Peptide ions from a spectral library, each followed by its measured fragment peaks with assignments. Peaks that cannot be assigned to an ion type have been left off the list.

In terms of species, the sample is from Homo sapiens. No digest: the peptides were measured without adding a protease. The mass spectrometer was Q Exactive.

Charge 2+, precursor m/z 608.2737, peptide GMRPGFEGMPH
[
935.423(100) a9;
963.418(48) b9;
235.119(41) y2-H2O;
832.378(41) b8;
253.129(38) y2;
156.077(34) y1;
110.072(20) H immonium;
104.053(11) M immonium;
775.357(9) b7;
345.171(8) b3;
120.081(7) F immonium;
804.381(5) a8;
84.045(4) E-H2O immonium;
747.358(4) a7;
102.055(3) E immonium;
505.242(3) y9-H2O^2+;
431.192(3) int. PGFE;
871.378(3) y8;
112.087(2) R-NH3 immonium;
155.081(2) int. PG;
161.074(2) a2;
646.315(2) b6;
815.348(2) b8-NH3;
138.066(2) y1-H2O;
317.176(1) a3;
618.316(1) a6
]
Chance of being right: 0.99